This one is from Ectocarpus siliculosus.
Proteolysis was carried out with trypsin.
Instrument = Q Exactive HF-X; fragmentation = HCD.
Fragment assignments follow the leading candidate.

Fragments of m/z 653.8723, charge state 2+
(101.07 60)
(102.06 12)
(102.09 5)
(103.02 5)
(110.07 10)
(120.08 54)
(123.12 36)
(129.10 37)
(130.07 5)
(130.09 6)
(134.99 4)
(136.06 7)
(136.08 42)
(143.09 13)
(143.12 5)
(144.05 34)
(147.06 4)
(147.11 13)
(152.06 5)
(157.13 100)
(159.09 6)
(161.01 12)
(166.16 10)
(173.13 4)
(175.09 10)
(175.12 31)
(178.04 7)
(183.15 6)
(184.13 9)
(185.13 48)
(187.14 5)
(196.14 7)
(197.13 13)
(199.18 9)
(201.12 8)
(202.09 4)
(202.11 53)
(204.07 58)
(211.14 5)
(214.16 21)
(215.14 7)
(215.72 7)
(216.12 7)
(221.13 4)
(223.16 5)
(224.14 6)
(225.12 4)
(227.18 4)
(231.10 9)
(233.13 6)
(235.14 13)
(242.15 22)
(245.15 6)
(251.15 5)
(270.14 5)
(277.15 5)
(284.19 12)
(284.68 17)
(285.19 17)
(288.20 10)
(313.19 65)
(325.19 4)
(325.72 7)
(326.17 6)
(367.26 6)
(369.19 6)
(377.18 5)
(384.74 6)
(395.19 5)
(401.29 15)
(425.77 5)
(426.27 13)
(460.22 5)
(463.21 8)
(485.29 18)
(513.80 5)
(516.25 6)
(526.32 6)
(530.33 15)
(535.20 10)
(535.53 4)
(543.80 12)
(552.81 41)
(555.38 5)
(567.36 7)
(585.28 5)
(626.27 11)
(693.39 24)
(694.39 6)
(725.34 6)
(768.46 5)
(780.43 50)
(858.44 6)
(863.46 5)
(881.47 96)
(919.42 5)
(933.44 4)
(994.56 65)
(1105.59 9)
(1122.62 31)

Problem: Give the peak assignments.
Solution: 175.12: y1 +R, 288.20: y2 +L, 401.29: y3 +L, 530.33: y4 +E, 693.39: y5 +Y, 780.43: y6 +S, 881.47: y7 +T, 994.56: y8 +L, 1122.62: y9 +Q, 185.13: b2 +AI, 313.19: b3 +Q, 426.27: b4 +L, 863.46: y7-H2O, 1105.59: y9-NH3, 552.81: y9-H2O++, 157.13: a2, 187.14: int LT-CO, 197.13: int LT-H2O, 199.18: int LL-CO, 214.16: int IQ-CO, 215.14: int LT, 227.18: int LL, 242.15: int IQ, 101.07: imm(Q), 102.06: imm(E), 136.08: imm(Y)

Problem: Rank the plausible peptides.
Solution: AIQLTSYELLR (0.99)

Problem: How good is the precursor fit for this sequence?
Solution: Against the calculated m/z of 653.8719, the error is +0.6 ppm.

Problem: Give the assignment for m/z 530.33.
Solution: m/z 530.33 = y4; the last 4 residues (ELLR), charge 1+.